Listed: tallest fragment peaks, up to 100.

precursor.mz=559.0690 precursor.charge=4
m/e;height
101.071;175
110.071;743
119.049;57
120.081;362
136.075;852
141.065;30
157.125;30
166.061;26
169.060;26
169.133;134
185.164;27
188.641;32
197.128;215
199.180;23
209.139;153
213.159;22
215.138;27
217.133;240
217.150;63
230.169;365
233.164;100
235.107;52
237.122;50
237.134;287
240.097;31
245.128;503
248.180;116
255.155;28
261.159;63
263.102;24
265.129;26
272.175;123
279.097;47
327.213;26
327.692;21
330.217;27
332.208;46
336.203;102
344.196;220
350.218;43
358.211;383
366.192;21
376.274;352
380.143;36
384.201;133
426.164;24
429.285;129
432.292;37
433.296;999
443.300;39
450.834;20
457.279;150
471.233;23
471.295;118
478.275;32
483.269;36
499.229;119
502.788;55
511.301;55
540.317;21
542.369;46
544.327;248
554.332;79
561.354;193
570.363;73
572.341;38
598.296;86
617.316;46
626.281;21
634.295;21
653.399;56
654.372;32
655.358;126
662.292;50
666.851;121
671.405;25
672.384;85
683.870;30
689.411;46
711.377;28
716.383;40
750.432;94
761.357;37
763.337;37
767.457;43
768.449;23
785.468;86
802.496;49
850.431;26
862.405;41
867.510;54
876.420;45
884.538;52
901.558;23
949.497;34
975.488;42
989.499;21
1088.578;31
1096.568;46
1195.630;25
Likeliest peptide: VPFILTYDFVHVIQQGK[+229.1629]
Confidence in the match: 0.99
Close rivals: none in contention
Calculated monoisotopic mass: 2232.2510 Da; Precursor mass error: -1.8 ppm; Cleavages seen: 14 of 16; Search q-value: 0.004; Neutral mass: 2232.247 Da
Peak identities: 376.274 is y1, 188.641 is y1^2, 433.296 is y2, 217.150 is y2^2, 561.354 is y3, 689.411 is y4, 802.496 is y5, 901.558 is y6, 197.128 is b2, 344.196 is b3, 457.279 is b4, 570.363 is b5, 671.405 is b6, 949.497 is b8, 1096.568 is b9, 1195.630 is b10, 666.851 is b11^2, 716.383 is b12^2, 544.327 is y3-17, 672.384 is y4-17, 785.468 is y5-17, 884.538 is y6-17, 511.301 is y7-17^2, 653.399 is b6-18, 169.133 is a2, 429.285 is a4, 542.369 is a5, 185.164 is int. VI-28, 209.139 is int. VH-28, 213.159 is int. VI, 215.138 is int. LT, 217.133 is int. PF-28, 233.164 is int. FI-28, 235.107 is int. DF-28, 237.134 is int. VH, 245.128 is int. PF, 261.159 is int. FI, 263.102 is int. DF, 279.097 is int. YD, 336.203 is int. VHV, 350.218 is int. HVI, 358.211 is int. PFI, 380.143 is int. TYD, 384.201 is int. FVH, 426.164 is int. YDF, 471.295 is int. PFIL, 478.275 is int. HVIQ, 483.269 is int. FVHV, 499.229 is int. DFVH, 572.341 is int. PFILT, 101.071 is immonium Q, 110.071 is immonium H, 120.081 is immonium F, 136.075 is immonium Y, 230.169 is intact tag

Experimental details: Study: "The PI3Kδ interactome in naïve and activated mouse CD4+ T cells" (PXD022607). The specimen is from Mus musculus. Proteolysis: trypsin. Acquisition: HCD on Q Exactive Plus.